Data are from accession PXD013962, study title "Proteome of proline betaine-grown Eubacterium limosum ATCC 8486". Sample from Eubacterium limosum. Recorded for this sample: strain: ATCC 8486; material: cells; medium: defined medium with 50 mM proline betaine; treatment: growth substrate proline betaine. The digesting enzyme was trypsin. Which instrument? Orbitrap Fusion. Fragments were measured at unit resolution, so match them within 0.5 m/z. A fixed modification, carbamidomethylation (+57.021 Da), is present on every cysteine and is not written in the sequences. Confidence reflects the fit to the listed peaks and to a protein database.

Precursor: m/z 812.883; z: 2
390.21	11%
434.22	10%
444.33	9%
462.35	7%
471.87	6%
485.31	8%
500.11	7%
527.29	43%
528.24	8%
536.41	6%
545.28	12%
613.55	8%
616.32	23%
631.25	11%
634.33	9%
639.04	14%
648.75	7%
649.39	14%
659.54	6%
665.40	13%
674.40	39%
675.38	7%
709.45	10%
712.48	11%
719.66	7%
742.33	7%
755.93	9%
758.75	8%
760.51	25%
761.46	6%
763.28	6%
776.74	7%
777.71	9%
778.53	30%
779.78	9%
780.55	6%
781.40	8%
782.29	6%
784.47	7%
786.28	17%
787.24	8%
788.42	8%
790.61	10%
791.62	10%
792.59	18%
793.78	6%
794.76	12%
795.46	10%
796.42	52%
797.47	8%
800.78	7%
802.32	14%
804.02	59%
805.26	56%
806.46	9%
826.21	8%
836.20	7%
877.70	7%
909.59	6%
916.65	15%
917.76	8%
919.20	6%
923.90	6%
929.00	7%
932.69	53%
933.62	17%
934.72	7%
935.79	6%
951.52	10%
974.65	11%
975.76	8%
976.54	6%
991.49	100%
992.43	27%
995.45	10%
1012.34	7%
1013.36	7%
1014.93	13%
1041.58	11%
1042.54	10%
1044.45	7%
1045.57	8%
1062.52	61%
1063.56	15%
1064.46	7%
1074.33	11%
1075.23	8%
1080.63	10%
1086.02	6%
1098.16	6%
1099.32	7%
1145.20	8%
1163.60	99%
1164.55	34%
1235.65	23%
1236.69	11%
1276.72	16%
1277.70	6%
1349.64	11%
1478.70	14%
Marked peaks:
991.49,y7
1163.60,y9
1062.52,y8
804.02,parent-18^2
527.29,y4
674.40,y5
1164.55,y9 isotope
992.43,y7 isotope
616.32,b7-18
1235.65,b11
1276.72,y10
1063.56,y8 isotope
1478.70,b13
639.04,y10^2
545.28,b6-18
1236.69,b11 isotope
390.21,y3
1349.64,b12
712.48,y11^2
434.22,a5
1080.63,b10-18
951.52,b9
634.33,b7
755.93,y12^2
444.33,b5-18
788.42,y6-17
528.24,y4 isotope
1045.57,y8-17
784.47,y13^2
675.38,y5 isotope
462.35,b5
1044.45,y8-18
1277.70,y10 isotope
Call: GGSFLTAWMFHNEK - confident
Elemental formula: C75H105N19O20S
Backbone bonds with an ion: 12 of 13
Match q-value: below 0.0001